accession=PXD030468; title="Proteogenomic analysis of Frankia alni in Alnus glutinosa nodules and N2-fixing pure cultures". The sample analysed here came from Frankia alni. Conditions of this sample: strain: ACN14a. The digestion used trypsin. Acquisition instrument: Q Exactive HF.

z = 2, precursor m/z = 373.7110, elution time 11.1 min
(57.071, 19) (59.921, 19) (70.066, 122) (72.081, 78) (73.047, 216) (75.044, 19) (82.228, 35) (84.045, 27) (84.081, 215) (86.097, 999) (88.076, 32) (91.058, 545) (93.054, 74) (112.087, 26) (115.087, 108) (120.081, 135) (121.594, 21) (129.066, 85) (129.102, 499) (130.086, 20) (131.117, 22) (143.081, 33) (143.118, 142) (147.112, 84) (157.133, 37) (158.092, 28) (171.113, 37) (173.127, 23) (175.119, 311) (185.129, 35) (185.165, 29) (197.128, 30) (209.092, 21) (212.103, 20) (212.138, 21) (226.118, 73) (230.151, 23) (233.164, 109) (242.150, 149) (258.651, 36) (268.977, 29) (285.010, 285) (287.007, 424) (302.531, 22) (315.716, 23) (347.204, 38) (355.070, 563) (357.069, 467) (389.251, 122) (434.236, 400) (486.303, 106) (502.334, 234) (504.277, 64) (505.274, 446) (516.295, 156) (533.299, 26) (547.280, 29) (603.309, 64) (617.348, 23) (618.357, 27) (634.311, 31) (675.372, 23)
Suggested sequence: AGLASTAR, probability 99%
Modifications: none
Precursor mass error: -1.1 ppm
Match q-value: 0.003
Source protein: Enoyl-[acyl-carrier-protein] reductase [NADH] (NADH-dependent enoyl-ACP reductase) (FRAAL4522, Q0RH69)
Protein positions: 129-136
Protein's organism: Frankia alni
Precursor neutral mass: 745.407 Da
Annotation:
86.097,imm L/I
112.087,imm R-17
129.066,b2
158.092,y1-17
175.119,y1
242.150,b3
347.204,y3
434.236,y4
505.274,y5
618.357,y6
675.372,y7